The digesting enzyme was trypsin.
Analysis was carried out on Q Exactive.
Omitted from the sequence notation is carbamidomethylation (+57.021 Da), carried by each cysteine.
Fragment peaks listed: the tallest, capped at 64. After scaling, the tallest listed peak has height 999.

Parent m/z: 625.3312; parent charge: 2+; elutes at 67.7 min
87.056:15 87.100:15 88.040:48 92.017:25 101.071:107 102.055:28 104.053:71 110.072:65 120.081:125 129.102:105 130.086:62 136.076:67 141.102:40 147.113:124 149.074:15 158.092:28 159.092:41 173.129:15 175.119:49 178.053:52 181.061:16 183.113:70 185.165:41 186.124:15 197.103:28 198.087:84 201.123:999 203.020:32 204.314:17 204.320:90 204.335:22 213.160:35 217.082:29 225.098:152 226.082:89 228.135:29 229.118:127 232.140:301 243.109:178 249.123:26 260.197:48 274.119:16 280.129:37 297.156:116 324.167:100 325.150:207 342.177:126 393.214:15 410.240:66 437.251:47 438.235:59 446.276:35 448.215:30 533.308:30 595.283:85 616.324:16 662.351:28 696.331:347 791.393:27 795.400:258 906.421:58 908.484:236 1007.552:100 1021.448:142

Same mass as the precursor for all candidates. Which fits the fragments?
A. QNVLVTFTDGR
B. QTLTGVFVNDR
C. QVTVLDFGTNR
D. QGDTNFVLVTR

A. b and y ions matched in the spectrum: 10 for A, 1 for B, 2 for C and 1 for D.

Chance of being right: 99%
Annotation: 87.056 (N immonium) | 88.040 (D immonium) | 101.071 (a1) | 120.081 (F immonium) | 158.092 (y1-NH3) | 173.129 (internal VT-CO) | 175.119 (y1) | 183.113 (internal VT-H2O) | 185.165 (internal VL-CO) | 201.123 (internal VT) | 213.160 (internal VL) | 217.082 (internal TD) | 225.098 (b2-H2O) | 226.082 (b2-NH3) | 232.140 (y2) | 243.109 (b2) | 249.123 (internal TF) | 324.167 (b3-H2O) | 325.150 (b3-NH3) | 342.177 (b3) | 437.251 (b4-H2O) | 438.235 (b4-NH3) | 448.215 (y4) | 595.283 (y5) | 616.324 (precursor-H2O 2+) | 696.331 (y6) | 795.400 (y7) | 908.484 (y8) | 1007.552 (y9)
Another precursor seems to contribute: DLDDEESWIK (2+), giving 147.113 (y1) | 229.118 (b2) | 260.197 (y2) | 446.276 (y3) | 533.308 (y4) | 662.351 (y5) | 791.393 (y6) | 906.421 (y7) | 1021.448 (y8)